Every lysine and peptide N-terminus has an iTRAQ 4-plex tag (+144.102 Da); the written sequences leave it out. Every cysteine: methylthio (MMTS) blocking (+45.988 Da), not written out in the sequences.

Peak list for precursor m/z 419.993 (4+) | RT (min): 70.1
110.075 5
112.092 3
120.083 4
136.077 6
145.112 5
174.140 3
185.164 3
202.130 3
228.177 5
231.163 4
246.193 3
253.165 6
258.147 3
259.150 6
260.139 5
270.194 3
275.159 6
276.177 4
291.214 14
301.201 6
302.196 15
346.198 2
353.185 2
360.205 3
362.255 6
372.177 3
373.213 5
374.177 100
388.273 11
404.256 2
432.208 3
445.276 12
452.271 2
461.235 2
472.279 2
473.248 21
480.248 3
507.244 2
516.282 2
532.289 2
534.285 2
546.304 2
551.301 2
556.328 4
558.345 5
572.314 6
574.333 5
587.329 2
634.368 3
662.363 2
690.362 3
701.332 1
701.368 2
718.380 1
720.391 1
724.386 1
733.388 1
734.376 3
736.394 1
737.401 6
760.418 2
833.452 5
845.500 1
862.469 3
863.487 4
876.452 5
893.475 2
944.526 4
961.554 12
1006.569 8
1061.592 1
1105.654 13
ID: GGDVVVIRYEGPK [0.99]
Modified residues: only the fixed ones | Formula: C70[13C]6H125N19[15N]2O21 | Calculated monoisotopic mass: 1675.9501 Da | Explained intensity: 52% | Cleavages seen: 10 of 12 | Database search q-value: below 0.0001 | From protein: Dihydroxy-acid dehydratase (ilvD, A0A2W1KKA0) | Location: 428-440 | Measured neutral mass: 1675.943 Da
Peak assignments:
136.077  imm Y
202.130  b1
259.150  b2
270.194  internal IR
291.214  y1
374.177  b3
388.273  y2
473.248  b4
556.328  y4-H2O
572.314  b5
574.333  y4
737.401  y5
876.452  y6-NH3
1006.569  y7
1105.654  y8

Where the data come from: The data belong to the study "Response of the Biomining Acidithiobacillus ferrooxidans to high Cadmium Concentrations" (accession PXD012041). The analysed material came from Acidithiobacillus ferrooxidans ATCC 53993. Conditions of this sample: strain: ATCC 53993; material: cells; itraq mix: control (114), adapted to 100 mM CdSO4 (115), 60 min shock in 75 mM CdSO4 (116). Proteins were cut into peptides with trypsin. Acquisition instrument: TripleTOF 5600.